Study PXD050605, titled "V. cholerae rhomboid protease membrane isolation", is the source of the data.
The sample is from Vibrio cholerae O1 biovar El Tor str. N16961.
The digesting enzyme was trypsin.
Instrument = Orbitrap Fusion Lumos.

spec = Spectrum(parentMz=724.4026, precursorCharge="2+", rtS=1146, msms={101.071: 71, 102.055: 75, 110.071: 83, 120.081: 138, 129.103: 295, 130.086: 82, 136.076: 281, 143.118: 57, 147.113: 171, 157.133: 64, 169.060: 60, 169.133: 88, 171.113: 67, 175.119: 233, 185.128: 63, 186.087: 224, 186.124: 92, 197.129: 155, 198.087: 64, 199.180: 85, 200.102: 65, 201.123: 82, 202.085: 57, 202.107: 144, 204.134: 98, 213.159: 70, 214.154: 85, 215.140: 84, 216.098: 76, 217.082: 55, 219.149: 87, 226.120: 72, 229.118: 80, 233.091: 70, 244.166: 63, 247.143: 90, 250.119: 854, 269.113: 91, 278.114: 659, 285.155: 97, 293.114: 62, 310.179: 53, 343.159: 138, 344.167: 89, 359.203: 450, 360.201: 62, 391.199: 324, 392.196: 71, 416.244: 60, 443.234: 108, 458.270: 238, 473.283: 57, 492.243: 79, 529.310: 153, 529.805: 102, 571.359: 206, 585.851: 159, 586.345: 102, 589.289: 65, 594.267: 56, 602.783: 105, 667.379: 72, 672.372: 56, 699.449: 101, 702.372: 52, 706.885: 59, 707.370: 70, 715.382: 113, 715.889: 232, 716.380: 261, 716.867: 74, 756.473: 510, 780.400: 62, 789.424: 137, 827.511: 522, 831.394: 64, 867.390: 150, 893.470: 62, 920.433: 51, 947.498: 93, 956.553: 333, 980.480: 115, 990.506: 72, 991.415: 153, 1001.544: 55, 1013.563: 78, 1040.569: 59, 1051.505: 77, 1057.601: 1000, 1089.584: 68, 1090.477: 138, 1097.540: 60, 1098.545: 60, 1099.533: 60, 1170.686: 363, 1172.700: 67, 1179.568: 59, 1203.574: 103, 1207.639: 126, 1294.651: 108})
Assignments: 1057.601 y10 | 250.119 a2 | 278.114 b2 | 827.511 y8 | 756.473 y7 | 359.203 y3 | 1170.686 y11 | 956.553 y9 | 391.199 b3 | 136.076 Imm-Y | 458.270 y4 | 175.119 y1 | 715.889 precursor-NH3++ | 571.359 y5 | 585.851 y11++ | 197.129 int(VP) | 529.310 y10++ | 715.382 precursor-H2O++ | 699.449 y6 | 186.124 int(GK) | 169.133 int(VP-CO) | 215.140 int(IT) | 492.243 b4 | 102.055 Imm-E | 667.379 y12++ | 213.159 int(IV) | 1089.584 b10 | 1040.569 y10-NH3
Top hit: NYITEAGKIVPSR [very likely]
Chemical formula: C64H106N18O20
Calculated monoisotopic mass: 1446.7831 Da
Source protein: Small ribosomal subunit protein bS18 (rpsR, Q9KUZ0)
Measured neutral mass: 1446.791 Da